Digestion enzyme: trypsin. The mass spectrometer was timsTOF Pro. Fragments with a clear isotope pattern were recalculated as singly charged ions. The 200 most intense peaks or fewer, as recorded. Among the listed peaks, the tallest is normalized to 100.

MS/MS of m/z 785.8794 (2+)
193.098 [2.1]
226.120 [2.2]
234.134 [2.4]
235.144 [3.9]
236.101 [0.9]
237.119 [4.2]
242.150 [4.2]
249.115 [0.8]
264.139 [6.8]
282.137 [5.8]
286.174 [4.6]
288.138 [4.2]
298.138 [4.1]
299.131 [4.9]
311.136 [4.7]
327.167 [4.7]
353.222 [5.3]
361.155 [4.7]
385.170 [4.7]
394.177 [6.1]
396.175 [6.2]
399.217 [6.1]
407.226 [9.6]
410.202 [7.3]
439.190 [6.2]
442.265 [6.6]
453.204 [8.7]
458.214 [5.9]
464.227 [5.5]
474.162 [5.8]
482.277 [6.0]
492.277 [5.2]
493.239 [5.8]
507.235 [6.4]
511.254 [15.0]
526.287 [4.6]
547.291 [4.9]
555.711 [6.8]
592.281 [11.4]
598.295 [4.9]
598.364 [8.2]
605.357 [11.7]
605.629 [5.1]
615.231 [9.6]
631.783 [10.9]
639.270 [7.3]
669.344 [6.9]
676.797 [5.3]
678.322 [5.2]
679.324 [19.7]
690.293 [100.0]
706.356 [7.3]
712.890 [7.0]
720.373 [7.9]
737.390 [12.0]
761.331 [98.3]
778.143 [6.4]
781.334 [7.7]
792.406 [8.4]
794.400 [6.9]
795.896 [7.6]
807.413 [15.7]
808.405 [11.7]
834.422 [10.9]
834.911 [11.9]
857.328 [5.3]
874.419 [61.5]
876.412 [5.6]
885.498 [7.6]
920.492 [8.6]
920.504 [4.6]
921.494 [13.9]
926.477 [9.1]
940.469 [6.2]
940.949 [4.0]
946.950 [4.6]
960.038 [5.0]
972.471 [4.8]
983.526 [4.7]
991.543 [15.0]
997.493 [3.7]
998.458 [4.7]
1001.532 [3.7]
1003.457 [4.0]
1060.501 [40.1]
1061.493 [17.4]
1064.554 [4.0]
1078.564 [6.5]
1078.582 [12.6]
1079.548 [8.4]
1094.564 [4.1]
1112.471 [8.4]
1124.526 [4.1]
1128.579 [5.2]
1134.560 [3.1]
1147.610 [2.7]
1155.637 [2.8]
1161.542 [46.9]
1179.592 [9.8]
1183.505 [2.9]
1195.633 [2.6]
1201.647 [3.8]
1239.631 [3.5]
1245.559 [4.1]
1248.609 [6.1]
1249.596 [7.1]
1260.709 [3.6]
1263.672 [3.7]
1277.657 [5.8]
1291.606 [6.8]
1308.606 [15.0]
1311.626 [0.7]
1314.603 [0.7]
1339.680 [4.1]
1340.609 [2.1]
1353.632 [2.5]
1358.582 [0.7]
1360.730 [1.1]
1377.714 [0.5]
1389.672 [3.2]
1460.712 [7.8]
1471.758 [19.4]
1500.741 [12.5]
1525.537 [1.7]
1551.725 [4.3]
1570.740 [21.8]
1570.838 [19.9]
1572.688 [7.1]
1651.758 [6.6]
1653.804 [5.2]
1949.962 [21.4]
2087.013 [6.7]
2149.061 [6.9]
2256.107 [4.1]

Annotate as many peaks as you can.
690.293,y6
761.331,y7
874.419,y8
1161.542,y10
1060.501,y9
1570.740,parent
679.324,b5-H2O
1308.606,y11
511.254,b4
792.406,b6-H2O
410.202,b3
1291.606,b11-H2O
493.239,b4-H2O
235.144,a2

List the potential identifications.
VYFTWLAPSDEDK
Confidence in the match: probable